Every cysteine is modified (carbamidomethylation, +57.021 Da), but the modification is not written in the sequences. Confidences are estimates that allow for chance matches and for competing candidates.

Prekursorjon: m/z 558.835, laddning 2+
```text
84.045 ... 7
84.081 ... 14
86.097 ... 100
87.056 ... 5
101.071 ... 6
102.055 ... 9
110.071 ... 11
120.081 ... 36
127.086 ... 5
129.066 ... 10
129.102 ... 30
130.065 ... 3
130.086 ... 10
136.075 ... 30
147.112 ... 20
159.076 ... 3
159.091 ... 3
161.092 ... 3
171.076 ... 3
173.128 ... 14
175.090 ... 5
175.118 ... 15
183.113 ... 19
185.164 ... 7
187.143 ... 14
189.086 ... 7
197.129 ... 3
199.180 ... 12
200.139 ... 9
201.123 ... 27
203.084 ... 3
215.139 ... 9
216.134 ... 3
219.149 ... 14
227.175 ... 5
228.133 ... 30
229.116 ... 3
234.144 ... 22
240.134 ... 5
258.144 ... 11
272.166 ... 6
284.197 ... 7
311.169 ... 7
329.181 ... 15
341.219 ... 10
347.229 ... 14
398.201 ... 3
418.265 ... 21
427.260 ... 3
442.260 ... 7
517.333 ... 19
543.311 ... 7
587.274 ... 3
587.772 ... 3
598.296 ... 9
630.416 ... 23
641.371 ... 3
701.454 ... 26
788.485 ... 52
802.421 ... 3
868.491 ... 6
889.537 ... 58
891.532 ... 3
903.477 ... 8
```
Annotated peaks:
mz,ion
147.112,y1 +K
234.144,y2 +S
347.229,y3 +L
418.265,y4 +A
517.333,y5 +V
630.416,y6 +L
701.454,y7 +A
788.485,y8 +S
889.537,y9 +T
129.066,b2 +AG
228.133,b3 +V
329.181,b4 +T
129.102,y1-H2O
130.086,y1-NH3
216.134,y2-H2O
311.169,b4-H2O
398.201,b5-H2O
101.071,a2
200.139,a3
159.076,int. SA
161.092,int. TS-CO
171.076,int. TS-H2O
173.128,int. VT-CO
183.113,int. VT-H2O
189.086,int. TS
201.123,int. VT
240.134,int. GVT-H2O
258.144,int. GVT
284.197,int. ALV
84.081,immonium K-NH3
86.097,immonium L/I
What it could be:
1. AGVTSALVALSK 99%
Modifications: none | Elemental formula: C49H89N13O16 | Theoretical neutral mass: 1115.6550 Da | Backbone bonds with an ion: 10 of 11 | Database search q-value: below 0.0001

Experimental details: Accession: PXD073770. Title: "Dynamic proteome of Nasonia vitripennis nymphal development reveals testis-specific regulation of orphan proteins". Sampled organism(s): Nasonia vitripennis. Proteins were digested with trypsin. Instrument of acquisition: Q Exactive HF.